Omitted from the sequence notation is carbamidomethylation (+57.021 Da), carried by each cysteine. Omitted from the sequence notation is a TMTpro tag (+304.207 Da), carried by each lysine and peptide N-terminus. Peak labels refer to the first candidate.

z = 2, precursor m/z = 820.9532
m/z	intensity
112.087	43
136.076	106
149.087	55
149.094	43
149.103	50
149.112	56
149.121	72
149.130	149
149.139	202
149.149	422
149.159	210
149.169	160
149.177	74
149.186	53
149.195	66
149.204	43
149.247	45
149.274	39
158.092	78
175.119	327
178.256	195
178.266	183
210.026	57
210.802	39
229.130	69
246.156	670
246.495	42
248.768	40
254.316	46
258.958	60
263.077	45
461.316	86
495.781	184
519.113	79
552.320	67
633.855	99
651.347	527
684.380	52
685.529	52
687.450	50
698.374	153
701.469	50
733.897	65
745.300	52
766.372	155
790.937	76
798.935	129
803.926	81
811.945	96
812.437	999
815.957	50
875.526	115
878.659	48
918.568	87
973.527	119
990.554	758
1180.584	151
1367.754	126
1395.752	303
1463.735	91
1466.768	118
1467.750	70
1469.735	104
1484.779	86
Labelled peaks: y(1) = 175.119, y(2) = 246.156, y(5) = 651.347, y(6) = 766.372, y(10) = 1180.584, b(1) = 461.316, b(5) = 875.526, b(6) = 990.554, b(6)++ = 495.781, b(7)++ = 552.320, b(8)++ = 633.855, b(9) = 1395.752, b(9)++ = 698.374, b(10) = 1466.768, b(10)++ = 733.897, y(1)-NH3 = 158.092, y(2)-NH3 = 229.130, b(6)-NH3 = 973.527, a(9) = 1367.754, p-H2O++ = 811.945, p-NH3++ = 812.437, immonium R-NH3 = 112.087, immonium Y = 136.076
Candidate peptides: {"RLTAEDLYEAR": "very strong"}
Modified residues: only the fixed ones; Formula: C65[13C]7H118N18[15N]2O23; Monoisotopic mass: 1639.8854 Da; Explained intensity: 60%; Bond coverage: 7 of 10; Protein match: Plectin (Plec, Q9QXS1); Location: 3790-3800

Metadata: This sample is of Mus musculus origin. Experimental condition: material: heart. Proteolysis: trypsin. The mass spectrometer used was Orbitrap Fusion Lumos, with HCD as the fragmentation method.